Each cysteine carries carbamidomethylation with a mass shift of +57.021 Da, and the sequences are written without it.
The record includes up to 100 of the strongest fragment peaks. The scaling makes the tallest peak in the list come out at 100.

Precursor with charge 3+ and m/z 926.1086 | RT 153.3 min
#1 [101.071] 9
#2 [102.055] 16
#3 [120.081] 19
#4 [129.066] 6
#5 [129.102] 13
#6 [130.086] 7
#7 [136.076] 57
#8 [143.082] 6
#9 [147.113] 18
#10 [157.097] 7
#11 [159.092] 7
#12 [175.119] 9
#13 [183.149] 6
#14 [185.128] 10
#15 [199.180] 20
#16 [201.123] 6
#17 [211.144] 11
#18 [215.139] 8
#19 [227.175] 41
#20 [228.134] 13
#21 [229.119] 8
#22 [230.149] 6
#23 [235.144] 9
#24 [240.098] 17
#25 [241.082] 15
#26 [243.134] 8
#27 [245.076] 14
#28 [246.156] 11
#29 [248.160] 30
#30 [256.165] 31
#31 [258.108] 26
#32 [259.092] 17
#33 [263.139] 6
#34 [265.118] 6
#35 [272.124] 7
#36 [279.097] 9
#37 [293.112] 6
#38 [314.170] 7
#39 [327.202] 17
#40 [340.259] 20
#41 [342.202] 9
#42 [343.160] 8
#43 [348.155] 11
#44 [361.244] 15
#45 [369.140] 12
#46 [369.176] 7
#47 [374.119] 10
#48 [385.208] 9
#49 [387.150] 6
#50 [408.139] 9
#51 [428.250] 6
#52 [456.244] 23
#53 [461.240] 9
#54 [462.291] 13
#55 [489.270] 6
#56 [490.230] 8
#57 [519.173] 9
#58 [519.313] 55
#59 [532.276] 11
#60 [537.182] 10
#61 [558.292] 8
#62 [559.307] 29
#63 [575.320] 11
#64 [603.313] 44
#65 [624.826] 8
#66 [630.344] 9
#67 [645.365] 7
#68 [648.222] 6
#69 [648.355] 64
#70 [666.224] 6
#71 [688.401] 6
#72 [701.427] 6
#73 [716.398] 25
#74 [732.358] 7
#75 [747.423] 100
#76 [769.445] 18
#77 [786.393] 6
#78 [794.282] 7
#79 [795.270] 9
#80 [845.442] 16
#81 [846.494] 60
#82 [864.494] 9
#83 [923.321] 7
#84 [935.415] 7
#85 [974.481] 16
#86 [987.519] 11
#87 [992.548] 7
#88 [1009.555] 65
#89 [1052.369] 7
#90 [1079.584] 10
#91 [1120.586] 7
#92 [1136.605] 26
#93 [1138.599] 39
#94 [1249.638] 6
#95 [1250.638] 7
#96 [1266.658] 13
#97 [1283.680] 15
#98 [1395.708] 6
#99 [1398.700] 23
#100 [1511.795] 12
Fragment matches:
147.113 y1 +K
248.160 y2 +T
361.244 y3 +I
462.291 y4 +T
519.313 y5 +G
648.355 y6 +E
747.423 y7 +V
846.494 y8 +V
1009.555 y9 +Y
1138.599 y10 +E
1266.658 y11 +Q
1395.708 y12 +E
143.082 b2 +AA
256.165 b3 +L
327.202 b4 +A
456.244 b5 +E
603.313 b6 +F
716.398 b7 +I
845.442 b8 +E
974.481 b9 +E
129.102 y1-H2O
130.086 y1-NH3
230.149 y2-H2O
630.344 y6-H2O
1120.586 y10-H2O
1249.638 y11-NH3
624.826 y11-H2O++
428.250 a5
575.320 a6
688.401 a7
185.128 internal AL
201.123 internal VE-CO
215.139 internal TI
229.119 internal VE
235.144 internal YV-CO
240.098 internal EQ-H2O
241.082 internal EE-H2O
243.134 internal IE
245.076 internal DE
258.108 internal EQ
259.092 internal EE
263.139 internal YV
265.118 internal EY-CO
279.097 internal YD
293.112 internal EY
314.170 internal LAE
348.155 internal AEF
369.140 internal EEQ-H2O
374.119 internal DEE
385.208 internal ALAE
387.150 internal EEQ
408.139 internal EYD
461.240 internal LAEF
537.182 internal EEYD
101.071 Imm-Q
102.055 Imm-E
120.081 Imm-F
136.076 Imm-Y
1250.638 y11-NH3 M+1
Call: AALAEFIEEYDEEQEYVVEGTITK - 0.99
Modified residues: none; Calculated monoisotopic mass: 2775.3015 Da; Error: +0.9 ppm; Matched intensity: 70%; Bonds covered: 20 of 23; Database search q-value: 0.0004; Observed mass: 2775.304 Da; Stretches of unproven order: Y10-E12

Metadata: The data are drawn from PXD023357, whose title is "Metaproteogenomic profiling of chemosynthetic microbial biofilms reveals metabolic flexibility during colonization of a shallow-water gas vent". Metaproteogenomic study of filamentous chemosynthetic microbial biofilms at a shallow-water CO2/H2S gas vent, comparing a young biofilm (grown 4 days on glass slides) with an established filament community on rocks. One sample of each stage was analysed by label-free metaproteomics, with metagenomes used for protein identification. Sample details: organism: microbial mat metagenome (Epsilon- and Gammaproteobacteria); material: filamentous microbial biofilm; setting: shallow-water marine gas vent, about 3 m depth; extract: total protein, Laemmli buffer and urea, in-gel trypsin digest; method: label-free nanoLC-MS/MS, C18, Q Exactive HF, data-dependent acquisition. Proteins were cut into peptides with trypsin.